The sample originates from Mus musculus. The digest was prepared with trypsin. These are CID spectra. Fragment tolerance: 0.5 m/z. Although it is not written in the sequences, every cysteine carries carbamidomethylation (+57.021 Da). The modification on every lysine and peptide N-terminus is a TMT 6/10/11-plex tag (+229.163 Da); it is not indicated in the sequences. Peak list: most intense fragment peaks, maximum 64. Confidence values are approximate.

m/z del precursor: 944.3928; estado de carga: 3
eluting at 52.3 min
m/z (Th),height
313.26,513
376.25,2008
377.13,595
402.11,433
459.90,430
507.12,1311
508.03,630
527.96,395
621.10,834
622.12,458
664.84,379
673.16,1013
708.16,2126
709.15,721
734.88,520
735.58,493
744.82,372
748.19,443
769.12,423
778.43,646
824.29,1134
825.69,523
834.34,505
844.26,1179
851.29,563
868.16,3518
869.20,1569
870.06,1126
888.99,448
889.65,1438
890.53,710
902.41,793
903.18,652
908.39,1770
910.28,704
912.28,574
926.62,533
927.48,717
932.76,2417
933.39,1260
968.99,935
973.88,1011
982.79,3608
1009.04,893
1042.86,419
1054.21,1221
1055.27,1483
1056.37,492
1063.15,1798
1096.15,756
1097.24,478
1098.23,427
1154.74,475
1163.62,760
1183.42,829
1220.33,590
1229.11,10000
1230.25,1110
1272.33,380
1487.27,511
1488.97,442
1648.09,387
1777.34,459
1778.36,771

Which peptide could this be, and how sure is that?
1. TACGECTSSSSECMWCSNMK [0.99]

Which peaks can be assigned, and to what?
y1 (376.25); y1 iso1 (377.13); b2 (402.11); y2 (507.12); y3 (621.10); y8(2+) (673.16); y4 (708.16); y4 iso1 (709.15); b5 (748.19); y5 or y12(2+) (868.16); b14(2+) (889.65); b6 (908.39); b15(2+) (982.79); b7 (1009.04); y6 (1054.21); b8 (1096.15); b8 iso1 (1097.24); b9 (1183.42); b14 (1777.34)

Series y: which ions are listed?
y1, y2, y3, y4, y6 and y8.